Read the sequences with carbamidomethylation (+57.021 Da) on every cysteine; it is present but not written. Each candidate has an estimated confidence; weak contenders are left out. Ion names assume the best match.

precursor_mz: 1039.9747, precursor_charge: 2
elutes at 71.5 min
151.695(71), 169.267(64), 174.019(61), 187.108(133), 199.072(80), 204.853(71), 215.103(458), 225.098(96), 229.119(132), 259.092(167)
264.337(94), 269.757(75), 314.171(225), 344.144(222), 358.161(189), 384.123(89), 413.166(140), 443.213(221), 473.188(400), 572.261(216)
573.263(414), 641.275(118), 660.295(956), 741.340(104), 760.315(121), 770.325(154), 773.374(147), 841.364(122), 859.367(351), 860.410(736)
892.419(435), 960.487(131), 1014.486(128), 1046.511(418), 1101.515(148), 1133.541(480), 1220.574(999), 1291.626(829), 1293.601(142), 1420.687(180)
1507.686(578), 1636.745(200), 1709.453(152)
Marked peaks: y6+ at 573.263, y7+ +S at 660.295, y8+ +I at 773.374, y9+ +S at 860.410, y11+ +SV at 1046.511, y12+ +S at 1133.541, y13+ +S at 1220.574, y16+ +SEA at 1507.686, b2+ +VD at 215.103, b3+ +V at 314.171, b4+ +E at 443.213, b5+ +E at 572.261, b8+ +SEA at 859.367, b6-H2O+ at 641.275, b7-H2O+ at 770.325, b8-H2O+ at 841.364, a2+ at 187.108, int. SH at 225.098, int. VE at 229.119, int. EE at 259.092, int. DVE at 344.144, int. VEE at 358.161, int. DVEE at 473.188
Shortlist:
- VDVEESEASSSVSISHSASAT: 0.99
Molecular formula: C83H135N23O39 | Monoisotopic mass: 2077.9288 Da | Mass error: +2.9 ppm | Protein: Lamin-B1 (LMNB1, P20700)

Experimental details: Biological source: Homo sapiens. Experimental condition: material: peripheral blood mononuclear cell nuclear extract; treatment: none (nuclear proteome); extract: nuclear extract, FASP digest; method: label-free, SAX fractionation; fraction: SAX pH 5. How were the ions fragmented? By HCD.